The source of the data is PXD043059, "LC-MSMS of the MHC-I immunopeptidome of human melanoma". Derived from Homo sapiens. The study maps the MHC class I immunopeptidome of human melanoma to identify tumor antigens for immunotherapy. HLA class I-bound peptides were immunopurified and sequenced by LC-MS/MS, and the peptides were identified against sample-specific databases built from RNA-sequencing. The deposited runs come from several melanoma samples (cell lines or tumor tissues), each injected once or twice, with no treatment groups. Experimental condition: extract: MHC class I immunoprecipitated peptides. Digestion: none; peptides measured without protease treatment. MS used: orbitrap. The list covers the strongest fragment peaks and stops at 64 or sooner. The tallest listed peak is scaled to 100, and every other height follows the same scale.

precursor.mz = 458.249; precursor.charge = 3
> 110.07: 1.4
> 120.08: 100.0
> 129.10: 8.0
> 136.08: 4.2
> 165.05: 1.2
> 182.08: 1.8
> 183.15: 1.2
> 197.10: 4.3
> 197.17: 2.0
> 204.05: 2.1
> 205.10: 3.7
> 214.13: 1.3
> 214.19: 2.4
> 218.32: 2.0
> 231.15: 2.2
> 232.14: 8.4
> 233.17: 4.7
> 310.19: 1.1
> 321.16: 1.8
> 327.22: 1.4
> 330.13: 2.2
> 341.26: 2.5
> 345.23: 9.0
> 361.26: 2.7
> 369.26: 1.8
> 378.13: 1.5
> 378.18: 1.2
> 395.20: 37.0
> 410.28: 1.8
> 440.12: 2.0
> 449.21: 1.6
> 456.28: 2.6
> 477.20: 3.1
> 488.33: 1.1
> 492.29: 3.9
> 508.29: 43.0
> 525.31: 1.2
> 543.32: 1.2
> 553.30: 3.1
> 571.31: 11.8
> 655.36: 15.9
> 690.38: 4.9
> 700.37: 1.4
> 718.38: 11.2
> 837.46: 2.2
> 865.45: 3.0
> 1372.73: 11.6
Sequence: KIVDDFFIGRY
Conf.: 99%
Modified residues: none
Chemical formula: C66H97N15O17
Source protein: Transmembrane protein 218 (TMEM218, A2RU14)
Location: 71-81
Organism: Homo sapiens
Order not shown by the fragments: K1-V3, G9-R10
Fragment matches:
> 110.07: 1.4 <none>
> 120.08: 100.0 <imm. F>
> 129.10: 8.0 <none>
> 136.08: 4.2 <imm. Y>
> 165.05: 1.2 <none>
> 182.08: 1.8 <y1>
> 183.15: 1.2 <none>
> 197.10: 4.3 <none>
> 197.17: 2.0 <none>
> 204.05: 2.1 <none>
> 205.10: 3.7 <none>
> 214.13: 1.3 <internal GR>
> 214.19: 2.4 <a2>
> 218.32: 2.0 <none>
> 231.15: 2.2 <none>
> 232.14: 8.4 <none>
> 233.17: 4.7 <none>
> 310.19: 1.1 <none>
> 321.16: 1.8 <y2-NH3>
> 327.22: 1.4 <internal IGR>
> 330.13: 2.2 <none>
> 341.26: 2.5 <b3>
> 345.23: 9.0 <none>
> 361.26: 2.7 <none>
> 369.26: 1.8 <none>
> 378.13: 1.5 <internal DDF>
> 378.18: 1.2 <y3-NH3>
> 395.20: 37.0 <y3>
> 410.28: 1.8 <none>
> 440.12: 2.0 <none>
> 449.21: 1.6 <none>
> 456.28: 2.6 <b4>
> 477.20: 3.1 <internal VDDF>
> 488.33: 1.1 <none>
> 492.29: 3.9 <none>
> 508.29: 43.0 <y4>
> 525.31: 1.2 <none>
> 543.32: 1.2 <a5>
> 553.30: 3.1 <b5-H2O>
> 571.31: 11.8 <b5>
> 655.36: 15.9 <y5>
> 690.38: 4.9 <a6>
> 700.37: 1.4 <b6-H2O>
> 718.38: 11.2 <b6>
> 837.46: 2.2 <none>
> 865.45: 3.0 <b7>
> 1372.73: 11.6 <precursor>